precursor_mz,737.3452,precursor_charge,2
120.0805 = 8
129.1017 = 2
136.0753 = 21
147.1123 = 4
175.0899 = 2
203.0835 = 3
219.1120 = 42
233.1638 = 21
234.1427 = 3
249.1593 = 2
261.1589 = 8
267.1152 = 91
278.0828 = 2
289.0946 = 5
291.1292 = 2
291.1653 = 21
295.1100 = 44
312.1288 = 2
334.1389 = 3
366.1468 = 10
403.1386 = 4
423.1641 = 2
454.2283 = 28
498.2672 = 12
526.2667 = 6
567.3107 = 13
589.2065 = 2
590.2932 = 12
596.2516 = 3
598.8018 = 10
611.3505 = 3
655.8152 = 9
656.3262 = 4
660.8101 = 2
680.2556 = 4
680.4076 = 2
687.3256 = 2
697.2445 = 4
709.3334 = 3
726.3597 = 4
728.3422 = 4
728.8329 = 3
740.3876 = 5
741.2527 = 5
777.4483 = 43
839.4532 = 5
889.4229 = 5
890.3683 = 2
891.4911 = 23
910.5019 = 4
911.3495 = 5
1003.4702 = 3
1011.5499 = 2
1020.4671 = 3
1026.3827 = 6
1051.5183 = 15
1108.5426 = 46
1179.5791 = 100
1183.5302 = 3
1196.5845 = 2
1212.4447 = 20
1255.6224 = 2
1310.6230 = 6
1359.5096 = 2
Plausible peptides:
  YMAGC[+57.0215]NPLLYGSK (confidence 0.99)
Molecular formula: C65H100N16O19S2 | Calculated mass: 1472.6792 Da | Observed mass: 1472.676 Da | Stretches of unproven order: P7-L8
Fragment annotation: 129.1017 [y1-H2O] | 136.0753 [Imm-Y] | 147.1123 [y1] | 175.0899 [int MA-CO] | 203.0835 [int MA] | 234.1427 [y2] | 267.1152 [a2] | 289.0946 [int AGC[+57.0215]] | 291.1653 [y3] | 295.1100 [b2] | 366.1468 [b3] | 403.1386 [int AGC[+57.0215]N] | 423.1641 [b4] | 454.2283 [y4] | 526.2667 [y9(2+)] | 567.3107 [y5] | 590.2932 [y11(2+)] | 655.8152 [y12(2+)] | 697.2445 [b6] | 728.3422 [precursor-H2O(2+)] | 728.8329 [precursor-NH3(2+)] | 777.4483 [y7] | 891.4911 [y8] | 1020.4671 [b9] | 1051.5183 [y9] | 1108.5426 [y10] | 1179.5791 [y11] | 1183.5302 [b10] | 1310.6230 [y12]

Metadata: Recorded for this sample: run type: standard. MS/MS fragmentation: HCD. The sample consists of synthetic peptides.